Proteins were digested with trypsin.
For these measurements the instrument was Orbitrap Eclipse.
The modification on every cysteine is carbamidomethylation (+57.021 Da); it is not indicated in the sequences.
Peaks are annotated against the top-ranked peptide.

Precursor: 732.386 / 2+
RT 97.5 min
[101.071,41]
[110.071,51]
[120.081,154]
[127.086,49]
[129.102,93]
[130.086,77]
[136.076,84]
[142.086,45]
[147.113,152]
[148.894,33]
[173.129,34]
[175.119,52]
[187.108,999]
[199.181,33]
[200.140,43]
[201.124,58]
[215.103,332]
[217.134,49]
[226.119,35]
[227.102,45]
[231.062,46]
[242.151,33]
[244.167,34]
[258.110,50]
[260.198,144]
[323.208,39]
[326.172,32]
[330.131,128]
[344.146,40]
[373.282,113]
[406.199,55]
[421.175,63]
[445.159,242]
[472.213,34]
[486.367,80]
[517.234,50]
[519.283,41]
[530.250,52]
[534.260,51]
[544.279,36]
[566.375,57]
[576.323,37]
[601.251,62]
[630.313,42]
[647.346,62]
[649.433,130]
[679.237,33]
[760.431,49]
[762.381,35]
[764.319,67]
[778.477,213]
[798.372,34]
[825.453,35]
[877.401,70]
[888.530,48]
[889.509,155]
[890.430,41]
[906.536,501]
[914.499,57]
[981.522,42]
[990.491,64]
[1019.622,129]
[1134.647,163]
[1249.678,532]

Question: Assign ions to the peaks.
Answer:
y1+ +K 147.113
y2+ +L 260.198
y3+ +L 373.282
y4+ +L 486.367
y5+ +Y 649.433
y6+ +E 778.477
y7+ +Q 906.536
y8+ +I 1019.622
y9+ +D 1134.647
y10+ +D 1249.678
b2+ +DV 215.103
b3+ +D 330.131
b4+ +D 445.159
y1-H2O+ 129.102
y1-NH3+ 130.086
y7-H2O+ 888.530
y7-NH3+ 889.509
a2+ 187.108
int(DD) 231.062
int(IQ) 242.151
int(QE) 258.110
int(DDI) 344.146
int(EYL) 406.199
int(QEY) 421.175
int(EYLL) 519.283
int(IQEY) 534.260
immonium Q 101.071
immonium Y 136.076

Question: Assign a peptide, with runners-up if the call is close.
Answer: DVDDIQEYLLLK
Est. probability: 99%
Competing matches: none found